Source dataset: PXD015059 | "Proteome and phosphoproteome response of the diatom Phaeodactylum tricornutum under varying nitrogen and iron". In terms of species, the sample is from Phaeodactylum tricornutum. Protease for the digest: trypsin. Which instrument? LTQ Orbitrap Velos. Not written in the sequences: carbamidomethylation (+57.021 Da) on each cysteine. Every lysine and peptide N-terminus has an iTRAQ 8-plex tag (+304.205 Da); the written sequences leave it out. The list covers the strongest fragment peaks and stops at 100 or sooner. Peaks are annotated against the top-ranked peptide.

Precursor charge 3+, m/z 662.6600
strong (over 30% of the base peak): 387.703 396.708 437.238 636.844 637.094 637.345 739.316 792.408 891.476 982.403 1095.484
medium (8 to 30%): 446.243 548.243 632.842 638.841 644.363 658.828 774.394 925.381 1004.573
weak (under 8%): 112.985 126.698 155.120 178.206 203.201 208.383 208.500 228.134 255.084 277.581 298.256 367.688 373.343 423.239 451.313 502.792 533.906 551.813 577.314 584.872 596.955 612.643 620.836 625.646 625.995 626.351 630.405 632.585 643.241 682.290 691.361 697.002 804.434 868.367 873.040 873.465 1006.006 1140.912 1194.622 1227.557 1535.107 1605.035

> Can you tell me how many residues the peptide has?
Residue count: 17.

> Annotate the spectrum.
682.290 y(6)
739.316 y(7) +G
868.367 y(8) +E
925.381 y(9) +G
982.403 y(10) +G
1095.484 y(11) +I
548.243 y(11)^2
577.314 b(3) +SNA
691.361 b(4) +N
792.408 b(5) +T
891.476 b(6) +V
1004.573 b(7) +I
774.394 b(5)-H2O
873.465 b(6)-H2O
228.134 internal IGG

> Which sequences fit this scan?
SNANTVIGGEGGGFMDR, confident

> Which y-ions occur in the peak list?
y6, y7, y8, y9, y10 and y11.

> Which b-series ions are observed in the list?
b3, b4, b5, b6 and b7.

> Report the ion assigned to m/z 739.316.
The signal at m/z 739.316 is annotated y(7): the last 7 residues (GGGFMDR), charge 1+.